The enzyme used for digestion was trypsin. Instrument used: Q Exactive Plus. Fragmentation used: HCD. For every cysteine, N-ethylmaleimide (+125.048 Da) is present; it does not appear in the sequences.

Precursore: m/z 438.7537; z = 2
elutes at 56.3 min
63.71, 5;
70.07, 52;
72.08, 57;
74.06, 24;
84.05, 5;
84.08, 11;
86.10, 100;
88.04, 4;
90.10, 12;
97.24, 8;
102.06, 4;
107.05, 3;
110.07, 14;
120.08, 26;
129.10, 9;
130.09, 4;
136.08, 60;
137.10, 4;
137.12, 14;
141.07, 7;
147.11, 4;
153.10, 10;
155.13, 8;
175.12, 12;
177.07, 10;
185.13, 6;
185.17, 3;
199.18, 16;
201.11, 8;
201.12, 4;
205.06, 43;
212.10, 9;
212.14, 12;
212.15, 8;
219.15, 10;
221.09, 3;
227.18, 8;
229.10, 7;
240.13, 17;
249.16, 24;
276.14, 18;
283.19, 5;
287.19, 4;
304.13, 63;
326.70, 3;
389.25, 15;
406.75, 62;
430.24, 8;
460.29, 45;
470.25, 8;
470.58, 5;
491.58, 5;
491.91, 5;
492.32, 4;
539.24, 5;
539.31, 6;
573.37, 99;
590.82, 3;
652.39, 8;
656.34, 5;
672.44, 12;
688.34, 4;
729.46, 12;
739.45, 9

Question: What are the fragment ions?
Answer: 175.12 (y1 +R), 389.25 (y3 +TL), 460.29 (y4 +A), 573.37 (y5 +L), 287.19 (y5(2+)), 672.44 (y6 +V), 729.46 (y7 +G), 205.06 (b2 +M[+15.9949]G), 304.13 (b3 +V), 141.07 (b2-CH4SO), 240.13 (b3-CH4SO), 470.25 (b5-H2O), 177.07 (a2), 276.14 (a3), 406.75 (parent-CH4SO(2+)), 430.24 (parent-NH3(2+)), 185.13 (int(LA)), 72.08 (immonium V), 74.06 (immonium T), 86.10 (immonium L/I)

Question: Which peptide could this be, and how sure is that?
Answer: M[+15.9949]GVLATLR, probability 99%

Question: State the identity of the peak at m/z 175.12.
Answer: The peak at m/z 175.12 comes from y1, that is, the last residue (R), charge 1+.

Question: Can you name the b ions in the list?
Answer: b2 and b3.